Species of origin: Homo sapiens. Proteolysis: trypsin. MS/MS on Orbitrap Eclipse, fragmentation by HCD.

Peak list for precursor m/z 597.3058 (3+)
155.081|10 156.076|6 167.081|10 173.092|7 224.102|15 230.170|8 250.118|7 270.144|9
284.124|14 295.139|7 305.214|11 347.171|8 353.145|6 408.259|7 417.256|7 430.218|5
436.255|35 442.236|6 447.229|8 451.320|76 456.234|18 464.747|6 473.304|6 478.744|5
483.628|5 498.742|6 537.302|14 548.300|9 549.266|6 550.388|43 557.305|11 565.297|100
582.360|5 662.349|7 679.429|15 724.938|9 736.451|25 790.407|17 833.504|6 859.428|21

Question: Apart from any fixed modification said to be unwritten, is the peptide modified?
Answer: Yes (a TMTpro tag on the N-terminus, phosphorylation on S5 and a TMTpro tag on K10).

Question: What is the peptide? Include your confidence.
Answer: [+304.2071]-MEPQS[+79.9663]PGEVK[+304.2071], almost certain

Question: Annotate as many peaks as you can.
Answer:
565.297,b(2)
451.320,y(1)
550.388,y(2)
436.255,b(1)
736.451,y(4)
859.428,b(5)-H3PO4
790.407,b(4)
679.429,y(3)
284.124,int(PGE)
537.302,a(2)
305.214,intact tag
155.081,int(PG)
408.259,a(1)
417.256,y(5)++
662.349,b(3)
833.504,y(5)

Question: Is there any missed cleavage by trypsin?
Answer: Missed cleavages: none.

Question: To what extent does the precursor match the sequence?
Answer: With a calculated m/z of 597.3066, the error comes to -1.3 ppm.

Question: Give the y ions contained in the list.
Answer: y1, y2, y3, y4 and y5.